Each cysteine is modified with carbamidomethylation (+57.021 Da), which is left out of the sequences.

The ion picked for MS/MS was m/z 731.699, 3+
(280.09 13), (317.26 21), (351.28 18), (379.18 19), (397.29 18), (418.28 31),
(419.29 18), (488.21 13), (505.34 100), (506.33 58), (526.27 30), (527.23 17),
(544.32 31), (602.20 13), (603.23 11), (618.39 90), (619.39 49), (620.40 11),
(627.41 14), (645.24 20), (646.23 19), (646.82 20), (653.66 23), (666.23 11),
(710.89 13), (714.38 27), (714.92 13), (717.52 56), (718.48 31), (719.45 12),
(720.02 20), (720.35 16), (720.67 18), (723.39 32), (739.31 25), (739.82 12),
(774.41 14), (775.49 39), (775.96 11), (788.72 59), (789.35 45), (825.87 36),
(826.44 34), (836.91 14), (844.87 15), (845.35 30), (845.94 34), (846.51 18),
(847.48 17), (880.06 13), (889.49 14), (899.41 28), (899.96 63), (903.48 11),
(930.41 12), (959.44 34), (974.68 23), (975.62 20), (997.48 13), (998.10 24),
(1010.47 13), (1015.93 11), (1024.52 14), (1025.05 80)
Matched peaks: 317.26: y(3); 418.28: y(4); 505.34: y(5); 618.39: y(6); 717.52: y(7); 846.51: y(8); 974.68: y(9); 825.87: y(15)^2; 397.29: b(4); 544.32: b(5); 774.41: b(7); 739.31: b(13)^2; 788.72: b(14)^2; 844.87: b(15)^2; 379.18: b(4)-18; 526.27: b(5)-18; 718.48: y(7) M+1
Peptide candidates: {"EAPVFTEQSTEQEVLSTGIK": "very high"}
Mods: none
Chemical formula: C95H153N23O36
Bonds covered: 10 of 19
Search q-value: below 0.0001
Residues whose order the peaks leave open: E1-V4, T6-E7, Q8-E11, G18-K20

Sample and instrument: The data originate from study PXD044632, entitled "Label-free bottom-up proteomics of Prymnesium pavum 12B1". The sample is from Prymnesium parvum. Experimental condition: strain: 12B1; material: lyophilized cell pellet; extract: tryptic peptides (urea/SDS lysate). Cleavage enzyme: trypsin. Acquisition details: instrument Orbitrap Fusion, fragmentation CID. The fragment scans are low resolution (about ±0.5 m/z).